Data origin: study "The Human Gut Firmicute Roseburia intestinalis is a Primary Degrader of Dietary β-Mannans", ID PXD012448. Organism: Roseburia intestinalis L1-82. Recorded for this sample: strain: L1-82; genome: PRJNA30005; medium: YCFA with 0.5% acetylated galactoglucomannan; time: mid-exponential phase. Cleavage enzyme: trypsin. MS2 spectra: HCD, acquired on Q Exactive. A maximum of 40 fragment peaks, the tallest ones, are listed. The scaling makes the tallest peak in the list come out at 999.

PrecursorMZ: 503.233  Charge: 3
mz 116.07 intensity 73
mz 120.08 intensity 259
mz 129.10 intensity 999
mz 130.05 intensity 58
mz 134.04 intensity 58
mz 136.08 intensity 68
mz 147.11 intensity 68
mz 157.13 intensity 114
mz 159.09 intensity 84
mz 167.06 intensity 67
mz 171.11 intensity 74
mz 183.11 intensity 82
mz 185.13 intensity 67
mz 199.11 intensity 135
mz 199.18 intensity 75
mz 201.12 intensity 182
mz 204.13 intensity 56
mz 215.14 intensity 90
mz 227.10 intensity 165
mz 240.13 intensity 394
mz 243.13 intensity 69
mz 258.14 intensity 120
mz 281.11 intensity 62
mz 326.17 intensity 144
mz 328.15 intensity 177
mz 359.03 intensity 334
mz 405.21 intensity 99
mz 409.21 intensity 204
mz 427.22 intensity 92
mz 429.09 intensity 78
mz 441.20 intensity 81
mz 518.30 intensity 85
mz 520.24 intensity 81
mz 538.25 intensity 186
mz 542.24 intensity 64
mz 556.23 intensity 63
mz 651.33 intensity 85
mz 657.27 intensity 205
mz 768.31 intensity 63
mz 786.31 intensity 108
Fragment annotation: y1 +D 134.04, y2 +F 281.11, y3 +K 409.21, y4 +E 538.25, y5 +L 651.33, y5^2+ 326.17, b2 +TP 199.11, b3 +E 328.15, b4 +V 427.22, b5 +D 542.24, b6 +D 657.27, b7 +E 786.31, y4-H2O 520.24, b7-H2O 768.31, a2 171.11, int. EKF 405.21, int. PEVD 441.20, int. LEKF 518.30, int. PEVDD 556.23, imm. F 120.08
Best match: TPEVDDEALEKFD (confidence 0.99)
Molecular formula: C65H98N14O27; Calculated mass: 1506.6726 Da; Intensity explained: 42%; Bond coverage: 11 of 12; Source protein: Beta-lactoglobulin (LGB, P02754); Protein positions: 141-153; Taxon: Bos taurus; Observed mass: 1506.677 Da; Order not shown by the fragments: T1-P2